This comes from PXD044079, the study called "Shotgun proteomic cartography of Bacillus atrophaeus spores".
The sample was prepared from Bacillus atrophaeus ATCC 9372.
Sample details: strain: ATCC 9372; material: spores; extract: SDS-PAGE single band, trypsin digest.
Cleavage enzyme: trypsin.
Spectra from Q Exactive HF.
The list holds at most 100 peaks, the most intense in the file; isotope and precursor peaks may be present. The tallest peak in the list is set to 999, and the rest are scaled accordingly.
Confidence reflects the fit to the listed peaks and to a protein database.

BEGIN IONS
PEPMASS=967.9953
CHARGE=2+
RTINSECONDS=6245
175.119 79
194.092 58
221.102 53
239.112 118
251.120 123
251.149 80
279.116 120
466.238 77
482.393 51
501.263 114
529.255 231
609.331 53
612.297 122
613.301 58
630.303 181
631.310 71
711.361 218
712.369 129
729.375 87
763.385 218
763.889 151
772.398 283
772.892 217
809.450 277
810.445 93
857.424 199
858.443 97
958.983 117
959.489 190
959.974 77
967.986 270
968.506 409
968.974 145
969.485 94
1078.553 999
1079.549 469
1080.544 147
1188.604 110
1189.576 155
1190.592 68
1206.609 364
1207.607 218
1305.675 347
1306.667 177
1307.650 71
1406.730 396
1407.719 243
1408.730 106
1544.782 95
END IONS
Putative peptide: MFIHTVQPGDSLFSISR (prob. 99%)
Formula: C87H135N23O25S; Precursor mass error: +2.1 ppm; Backbone bonds with an ion: 9 of 16; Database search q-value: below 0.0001; Residues the ladder does not order: M1-F2, P8-D10, S11-L12, F13-S16
Interpreted peaks:
- y1, 175.119
- int. HT-H2O, 221.102
- int. HT, 239.112
- a2, 251.120
- int. IH, 251.149
- b2, 279.116
- int. HTVQ, 466.238
- a4, 501.263
- b4, 529.255
- y5, 609.331
- b5-H2O, 612.297
- b5-H2O 13C, 613.301
- b5, 630.303
- b5 13C, 631.310
- b6-H2O, 711.361
- b6-H2O 13C, 712.369
- b6, 729.375
- y14-H2O++, 763.385
- y14-H2O++ 13C, 763.889
- y14++, 772.398
- y7, 809.450
- b7, 857.424
- prec-H2O++, 958.983
- prec-NH3++, 959.489
- prec++, 967.986
- y10, 1078.553
- y10 13C, 1079.549
- y10 13C2, 1080.544
- y11-H2O, 1188.604
- y11-NH3, 1189.576
- y11, 1206.609
- y11 13C, 1207.607
- y12, 1305.675
- y12 13C, 1306.667
- y13, 1406.730